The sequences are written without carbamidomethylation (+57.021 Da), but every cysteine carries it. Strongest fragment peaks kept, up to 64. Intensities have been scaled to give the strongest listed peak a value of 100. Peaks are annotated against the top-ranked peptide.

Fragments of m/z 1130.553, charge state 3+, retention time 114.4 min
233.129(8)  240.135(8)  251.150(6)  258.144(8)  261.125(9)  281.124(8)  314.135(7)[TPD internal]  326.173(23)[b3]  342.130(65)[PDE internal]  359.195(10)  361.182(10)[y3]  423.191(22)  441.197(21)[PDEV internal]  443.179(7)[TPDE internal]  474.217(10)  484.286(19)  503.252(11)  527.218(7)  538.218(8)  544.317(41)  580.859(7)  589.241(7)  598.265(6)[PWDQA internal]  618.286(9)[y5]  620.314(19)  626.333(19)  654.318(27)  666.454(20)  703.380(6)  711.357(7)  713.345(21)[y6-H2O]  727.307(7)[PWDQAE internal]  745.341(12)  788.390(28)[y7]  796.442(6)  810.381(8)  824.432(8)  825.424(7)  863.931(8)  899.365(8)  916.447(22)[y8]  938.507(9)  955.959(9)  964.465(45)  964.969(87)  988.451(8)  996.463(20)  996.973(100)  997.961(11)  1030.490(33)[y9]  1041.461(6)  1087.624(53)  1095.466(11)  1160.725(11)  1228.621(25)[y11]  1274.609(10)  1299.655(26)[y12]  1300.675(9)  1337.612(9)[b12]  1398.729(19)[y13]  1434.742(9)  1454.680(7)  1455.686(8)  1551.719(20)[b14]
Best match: VEPIPWDQAEGDLTPDEVVAVVNQGLQEGER (highly likely)
PTMs: none
Explained intensity: 32%
Species: Felis catus
Observed mass: 3388.637 Da
Stretches of unproven order: V1-P3, I4-D12, L13-T14, P15-V18, G25-L26, Q27-E28, G29-R31

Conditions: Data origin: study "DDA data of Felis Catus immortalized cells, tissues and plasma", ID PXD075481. The material is from Felis catus. The sample: material: brain tissue; health: healthy. Protein cleavage by trypsin. Measured on Q Exactive HF (HCD).